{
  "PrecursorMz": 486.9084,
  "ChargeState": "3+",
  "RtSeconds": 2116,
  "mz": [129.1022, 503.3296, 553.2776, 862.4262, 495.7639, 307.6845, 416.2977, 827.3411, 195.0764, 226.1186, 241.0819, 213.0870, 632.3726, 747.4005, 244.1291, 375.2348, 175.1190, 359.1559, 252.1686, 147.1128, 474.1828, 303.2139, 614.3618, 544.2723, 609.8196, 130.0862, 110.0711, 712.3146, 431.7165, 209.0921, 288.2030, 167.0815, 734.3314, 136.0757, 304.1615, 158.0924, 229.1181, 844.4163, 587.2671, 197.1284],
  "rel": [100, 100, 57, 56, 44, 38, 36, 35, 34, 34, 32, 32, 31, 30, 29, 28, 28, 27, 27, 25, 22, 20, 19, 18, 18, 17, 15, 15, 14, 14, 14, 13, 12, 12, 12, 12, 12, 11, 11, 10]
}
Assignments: 147.1128 is y1 +K; 303.2139 is y2 +R; 416.2977 is y3 +L; 503.3296 is y4 +S; 252.1686 is y4++; 632.3726 is y5 +E; 747.4005 is y6 +D; 862.4262 is y7 +D; 431.7165 is y7++; 495.7639 is y8++ +K; 553.2776 is y9++ +D; 609.8196 is y10++ +L; 241.0819 is b2 +[-17.0265]-QE; 712.3146 is b6; 827.3411 is b7 +D; 129.1022 is y1-H2O; 130.0862 is y1-NH3; 614.3618 is y5-H2O; 307.6845 is y5-H2O++; 844.4163 is y7-H2O; 544.2723 is y9-H2O++; 213.0870 is a2; 229.1181 is LD internal; 244.1291 is DK internal; 359.1559 is DKD internal; 474.1828 is DKDD internal
Possible sequences:
#1 [-17.0265]-QELDKDDESLRK 99%
PTMs: cyclisation to pyroglutamate on the N-terminus; Monoisotopic mass: 1457.6998 Da; Mass error: +2.4 ppm; From protein: Rho GDP-dissociation inhibitor 1 (ARHGDIA, P52565); Protein positions: 39-50; Protein's organism: Homo sapiens; Precursor neutral mass: 1457.703 Da

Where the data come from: The material is from Homo sapiens. Conditions of this sample: clinical group: histologically normal; time: adult; material: rectum; extract: basic reversed-phase peptide fractionation; method: basic reversed-phase fractionation, LTQ Orbitrap Elite; fraction: 09. Precursors were fragmented using HCD.